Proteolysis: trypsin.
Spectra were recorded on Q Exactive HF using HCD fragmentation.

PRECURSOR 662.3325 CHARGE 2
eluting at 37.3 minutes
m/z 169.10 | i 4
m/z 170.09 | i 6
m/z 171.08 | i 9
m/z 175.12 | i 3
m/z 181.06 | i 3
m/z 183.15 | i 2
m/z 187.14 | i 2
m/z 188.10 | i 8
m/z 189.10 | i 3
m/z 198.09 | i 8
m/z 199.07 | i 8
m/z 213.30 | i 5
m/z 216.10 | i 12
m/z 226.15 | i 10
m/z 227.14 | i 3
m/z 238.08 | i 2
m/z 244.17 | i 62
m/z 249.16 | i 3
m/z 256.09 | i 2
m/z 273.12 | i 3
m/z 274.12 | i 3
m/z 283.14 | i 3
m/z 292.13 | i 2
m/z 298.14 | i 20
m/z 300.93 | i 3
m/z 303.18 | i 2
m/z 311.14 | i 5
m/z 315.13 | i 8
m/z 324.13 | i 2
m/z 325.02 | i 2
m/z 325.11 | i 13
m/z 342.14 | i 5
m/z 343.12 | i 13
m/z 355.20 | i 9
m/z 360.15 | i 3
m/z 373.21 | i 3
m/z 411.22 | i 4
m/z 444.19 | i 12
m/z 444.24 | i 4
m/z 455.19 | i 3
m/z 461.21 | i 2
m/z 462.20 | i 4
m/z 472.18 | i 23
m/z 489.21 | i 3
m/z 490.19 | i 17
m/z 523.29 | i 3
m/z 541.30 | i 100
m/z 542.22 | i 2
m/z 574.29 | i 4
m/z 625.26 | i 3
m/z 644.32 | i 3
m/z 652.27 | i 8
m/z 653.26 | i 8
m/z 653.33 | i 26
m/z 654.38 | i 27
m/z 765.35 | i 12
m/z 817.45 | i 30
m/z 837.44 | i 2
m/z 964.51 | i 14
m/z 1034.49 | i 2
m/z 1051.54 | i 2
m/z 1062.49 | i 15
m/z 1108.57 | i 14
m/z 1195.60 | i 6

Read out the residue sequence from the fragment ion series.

The precursor, m/z 662.3325 with charge state 2+, has neutral mass 1322.650 Da.

The y-ion series, read from the C-terminus, with a start of 19.018 (water plus a proton):
y2 244.17: +225.15 = a gap that could be K + P
y3 373.21: +129.04 = E
y4 444.24: +71.03 = A
y5 541.30: +97.06 = P
y6 654.38: +113.08 = L/I
y7 817.45: +163.07 = Y
y8 964.51: +147.06 = F
y9 1051.54: +87.03 = S
y10 1108.57: +57.03 = G
y11 1195.60: +87.03 = S
Step from the final y ion to the whole peptide (MH+): 128.06 = Q

For the b series, read from the N-terminus and start from a proton (1.007):
b2 216.10: +215.09 = a gap that could be N + T, or Q + S
b3 273.12: +57.02 = G
b4 360.15: +87.03 = S

So far the sequence reads QSGSFYLPAE<225.15>, with masses in place of the unread parts. Any L could be I.

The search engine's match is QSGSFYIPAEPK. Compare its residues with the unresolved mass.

225.15: PK, 225.148 by calculation
Its calculated mass is 1322.651 Da, and the precursor gives 1322.650.

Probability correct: 0.99
Fragment ions:
169.10 → internal-PA
188.10 → a2
198.09 → b2-H2O
199.07 → b2-NH3
216.10 → b2
226.15 → y2-H2O
227.14 → y2-NH3
244.17 → y2
256.09 → b3-NH3
273.12 → b3
274.12 → internal-GSF-H2O
283.14 → internal-FY-CO
292.13 → internal-GSF
298.14 → internal-PAE
311.14 → internal-FY
342.14 → b4-H2O
343.12 → b4-NH3
355.20 → y3-H2O
360.15 → b4
373.21 → y3
411.22 → internal-IPAE
444.24 → y4
455.19 → internal-GSFY
489.21 → b5-H2O
490.19 → b5-NH3
523.29 → y5-H2O
541.30 → y5
652.27 → b6-H2O
653.26 → b6-NH3
653.33 → precursor-H2O(2+)
654.38 → y6
765.35 → b7-H2O
817.45 → y7
964.51 → y8
1051.54 → y9
1062.49 → b10-H2O
1108.57 → y10
1195.60 → y11